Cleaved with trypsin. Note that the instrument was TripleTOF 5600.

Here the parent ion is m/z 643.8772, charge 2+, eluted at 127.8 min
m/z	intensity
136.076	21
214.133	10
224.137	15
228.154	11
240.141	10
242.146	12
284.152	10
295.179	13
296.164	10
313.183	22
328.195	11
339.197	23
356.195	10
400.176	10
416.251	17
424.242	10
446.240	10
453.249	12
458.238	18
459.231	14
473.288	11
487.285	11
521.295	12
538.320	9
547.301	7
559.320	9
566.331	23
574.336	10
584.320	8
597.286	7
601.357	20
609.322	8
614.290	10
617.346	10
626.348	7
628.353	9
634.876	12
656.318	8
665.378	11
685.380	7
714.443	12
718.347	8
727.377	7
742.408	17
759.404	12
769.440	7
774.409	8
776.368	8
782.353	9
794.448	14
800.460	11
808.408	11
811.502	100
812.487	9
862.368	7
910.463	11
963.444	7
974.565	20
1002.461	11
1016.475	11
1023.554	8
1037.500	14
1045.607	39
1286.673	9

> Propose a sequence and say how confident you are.
QLAYPIQNLVK
How sure: 99%

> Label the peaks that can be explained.
136.076 → imm. Y
224.137 → b2-H2O
242.146 → b2
295.179 → b3-H2O
296.164 → b3-NH3
313.183 → b3
339.197 → int(PIQ)
458.238 → b4-H2O
459.231 → b4-NH3
601.357 → y5
634.876 → precursor-H2O²⁺
714.443 → y6
811.502 → y7
910.463 → b8-H2O
974.565 → y8
1023.554 → b9-H2O
1045.607 → y9

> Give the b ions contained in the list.
b2 and b3.

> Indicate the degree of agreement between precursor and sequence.
The calculated m/z is 643.8770, so the error is +0.3 ppm.